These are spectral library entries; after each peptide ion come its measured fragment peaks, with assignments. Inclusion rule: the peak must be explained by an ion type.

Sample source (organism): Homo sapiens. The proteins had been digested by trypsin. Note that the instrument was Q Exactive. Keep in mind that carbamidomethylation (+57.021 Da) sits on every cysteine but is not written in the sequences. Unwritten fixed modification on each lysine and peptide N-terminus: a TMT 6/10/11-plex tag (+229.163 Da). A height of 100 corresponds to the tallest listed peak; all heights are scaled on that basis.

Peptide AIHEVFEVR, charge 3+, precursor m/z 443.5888
102.055[14%] = Imm-E
110.072[100%] = Imm-H
120.081[62%] = Imm-F
158.093[8%] = y1-17
175.119[19%] = y1
201.124[7%] = internal EV-28
219.149[4%] = internal VF-28
229.119[4%] = internal EV
230.170[56%] = cleaved tag
247.144[3%] = internal VF
257.161[7%] = y2-17
273.212[15%] = a1
274.188[23%] = y2
277.118[10%] = internal FE
301.208[64%] = b1
340.700[15%] = b4(2+)
376.187[5%] = internal EVF
386.297[17%] = a2
390.234[3%] = b5(2+)
403.230[5%] = y3
414.291[75%] = b2
523.356[18%] = a3
533.271[3%] = y4-17
550.298[15%] = y4
551.351[35%] = b3
649.366[15%] = y5
680.390[2%] = b4
760.394[3%] = y6-18
778.410[12%] = y6
Estimated confidence: 0.99

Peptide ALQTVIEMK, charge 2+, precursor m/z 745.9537
201.123[2%] = internal TV
212.103[3%] = internal QT-18
230.113[3%] = internal QT
230.170[100%] = cleaved tag
242.150[4%] = internal LQ
273.213[22%] = a1
301.207[55%] = b1
376.276[37%] = y1
386.297[13%] = a2
414.292[32%] = b2
507.316[30%] = y2
514.355[10%] = a3
542.350[38%] = b3
615.402[7%] = a4
618.348[3%] = y3-18
625.386[10%] = b4-18
636.359[24%] = y3
643.398[40%] = b4
714.471[11%] = a5
724.453[8%] = b5-18
736.950[6%] = prec-18(2+)
742.466[34%] = b5
749.442[26%] = y4
827.555[2%] = a6
848.510[13%] = y5
855.550[24%] = b6
949.558[19%] = y6
956.598[2%] = a7
984.592[24%] = b7
1060.591[5%] = y7-17
1077.615[10%] = y7
1115.625[5%] = b8
1190.698[7%] = y8
Estimated confidence: 0.99